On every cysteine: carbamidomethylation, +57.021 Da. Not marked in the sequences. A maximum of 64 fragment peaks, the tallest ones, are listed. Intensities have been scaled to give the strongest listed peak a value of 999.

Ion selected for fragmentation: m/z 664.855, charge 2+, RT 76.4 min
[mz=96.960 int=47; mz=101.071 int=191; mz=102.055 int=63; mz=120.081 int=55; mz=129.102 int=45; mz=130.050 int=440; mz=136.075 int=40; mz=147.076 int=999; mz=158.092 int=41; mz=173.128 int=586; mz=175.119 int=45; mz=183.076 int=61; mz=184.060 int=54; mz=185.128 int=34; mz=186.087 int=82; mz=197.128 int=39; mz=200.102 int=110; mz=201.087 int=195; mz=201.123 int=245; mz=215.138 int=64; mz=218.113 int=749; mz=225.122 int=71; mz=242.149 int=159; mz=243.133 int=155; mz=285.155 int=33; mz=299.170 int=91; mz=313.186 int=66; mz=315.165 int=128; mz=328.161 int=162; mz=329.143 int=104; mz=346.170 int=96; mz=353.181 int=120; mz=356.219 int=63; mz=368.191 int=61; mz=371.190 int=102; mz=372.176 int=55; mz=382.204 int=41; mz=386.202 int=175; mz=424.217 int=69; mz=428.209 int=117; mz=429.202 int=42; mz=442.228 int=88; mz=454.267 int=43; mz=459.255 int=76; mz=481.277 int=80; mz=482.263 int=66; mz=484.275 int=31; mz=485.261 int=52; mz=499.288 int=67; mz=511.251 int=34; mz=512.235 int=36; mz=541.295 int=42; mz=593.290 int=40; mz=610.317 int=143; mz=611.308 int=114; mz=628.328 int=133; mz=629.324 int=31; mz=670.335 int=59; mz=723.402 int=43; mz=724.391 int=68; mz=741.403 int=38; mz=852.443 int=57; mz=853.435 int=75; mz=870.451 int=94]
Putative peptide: TVNALEIELQAQ
Conf.: secure, 99%
Alternatives: n/a
Calculated monoisotopic mass: 1327.6983 Da
Cleavages seen: 9 of 11
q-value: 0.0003
Order not fixed by the main ion series: T1-V2, I7-E8
Marked peaks:
[mz=96.960 int=47 (unknown); mz=101.071 int=191 (Q immonium); mz=102.055 int=63 (E immonium); mz=120.081 int=55 (unknown); mz=129.102 int=45 (unknown); mz=130.050 int=440 (y1-NH3+); mz=136.075 int=40 (unknown); mz=147.076 int=999 (y1+); mz=158.092 int=41 (NA-CO internal); mz=173.128 int=586 (a2+); mz=175.119 int=45 (unknown); mz=183.076 int=61 (unknown); mz=184.060 int=54 (unknown); mz=185.128 int=34 (AL internal); mz=186.087 int=82 (NA internal); mz=197.128 int=39 (unknown); mz=200.102 int=110 (y2-H2O+); mz=201.087 int=195 (y2-NH3+); mz=201.123 int=245 (b2+); mz=215.138 int=64 (LE-CO internal); mz=218.113 int=749 (y2+); mz=225.122 int=71 (LE-H2O internal); mz=242.149 int=159 (LQ internal); mz=243.133 int=155 (LE internal); mz=285.155 int=33 (VNA internal); mz=299.170 int=91 (NAL internal); mz=313.186 int=66 (LQA internal); mz=315.165 int=128 (b3+); mz=328.161 int=162 (y3-H2O+); mz=329.143 int=104 (y3-NH3+); mz=346.170 int=96 (y3+); mz=353.181 int=120 (ELQ-H2O internal); mz=356.219 int=63 (LEI internal); mz=368.191 int=61 (b4-H2O+); mz=371.190 int=102 (ELQ internal); mz=372.176 int=55 (EIE internal); mz=382.204 int=41 (unknown); mz=386.202 int=175 (b4+); mz=424.217 int=69 (unknown); mz=428.209 int=117 (NALE internal); mz=429.202 int=42 (unknown); mz=442.228 int=88 (y4-NH3+); mz=454.267 int=43 (unknown); mz=459.255 int=76 (y4+); mz=481.277 int=80 (b5-H2O+); mz=482.263 int=66 (b5-NH3+); mz=484.275 int=31 (IELQ internal); mz=485.261 int=52 (LEIE internal); mz=499.288 int=67 (b5+); mz=511.251 int=34 (unknown); mz=512.235 int=36 (unknown); mz=541.295 int=42 (unknown); mz=593.290 int=40 (unknown); mz=610.317 int=143 (b6-H2O+); mz=611.308 int=114 (unknown); mz=628.328 int=133 (b6+); mz=629.324 int=31 (unknown); mz=670.335 int=59 (unknown); mz=723.402 int=43 (b7-H2O+); mz=724.391 int=68 (b7-NH3+); mz=741.403 int=38 (unknown); mz=852.443 int=57 (b8-H2O+); mz=853.435 int=75 (b8-NH3+); mz=870.451 int=94 (b8+)]

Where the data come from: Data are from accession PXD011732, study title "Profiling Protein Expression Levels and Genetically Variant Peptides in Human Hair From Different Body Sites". The biological source of the sample is Homo sapiens. Protein cleavage by trypsin. MS/MS on Q Exactive, fragmentation by HCD.